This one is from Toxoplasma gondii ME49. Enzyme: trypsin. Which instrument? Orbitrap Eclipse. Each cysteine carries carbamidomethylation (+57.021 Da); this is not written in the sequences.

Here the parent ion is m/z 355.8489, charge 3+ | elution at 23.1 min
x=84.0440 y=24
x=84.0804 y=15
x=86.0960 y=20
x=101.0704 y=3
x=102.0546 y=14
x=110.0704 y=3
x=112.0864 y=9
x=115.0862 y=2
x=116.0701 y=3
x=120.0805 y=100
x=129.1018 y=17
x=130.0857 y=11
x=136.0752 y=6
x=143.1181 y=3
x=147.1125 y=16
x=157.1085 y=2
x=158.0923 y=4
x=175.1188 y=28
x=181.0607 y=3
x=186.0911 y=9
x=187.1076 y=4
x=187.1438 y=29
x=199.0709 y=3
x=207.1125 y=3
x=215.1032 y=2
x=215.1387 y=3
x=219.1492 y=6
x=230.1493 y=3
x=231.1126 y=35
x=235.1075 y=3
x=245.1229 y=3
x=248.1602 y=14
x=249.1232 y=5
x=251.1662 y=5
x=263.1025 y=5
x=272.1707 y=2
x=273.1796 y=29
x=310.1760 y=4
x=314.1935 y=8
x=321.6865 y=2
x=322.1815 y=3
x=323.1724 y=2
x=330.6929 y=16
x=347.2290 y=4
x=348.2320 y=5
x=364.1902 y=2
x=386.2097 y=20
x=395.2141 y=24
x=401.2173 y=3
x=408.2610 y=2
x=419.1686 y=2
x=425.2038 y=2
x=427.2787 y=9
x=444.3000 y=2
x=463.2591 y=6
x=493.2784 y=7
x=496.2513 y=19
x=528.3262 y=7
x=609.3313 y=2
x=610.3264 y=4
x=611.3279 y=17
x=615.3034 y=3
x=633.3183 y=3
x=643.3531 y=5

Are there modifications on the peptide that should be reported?
No, none to report.

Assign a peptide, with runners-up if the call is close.
EFEDTLRR
Conf.: confident

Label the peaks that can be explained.
175.1188 y1+, 444.3000 y3+, 273.1796 y4++, 330.6929 y5++, 395.2141 y6++, 157.1085 y1-H2O+, 158.0923 y1-NH3+, 314.1935 y2-NH3+, 427.2787 y3-NH3+, 528.3262 y4-NH3+, 643.3531 y5-NH3+, 321.6865 y5-H2O++, 322.1815 y5-NH3++, 386.2097 y6-H2O++, 102.0546 a1+, 249.1232 a2+, 187.1438 int. TL-CO, 215.1387 int. TL, 84.0440 imm E-H2O, 86.0960 imm L/I, 112.0864 imm R-NH3, 120.0805 imm F

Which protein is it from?
Crooked neck family 1 protein isoform 2, putative (TGME49_269200, S8EY47), residues 85 to 92.

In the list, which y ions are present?
y1, y3, y4, y5 and y6.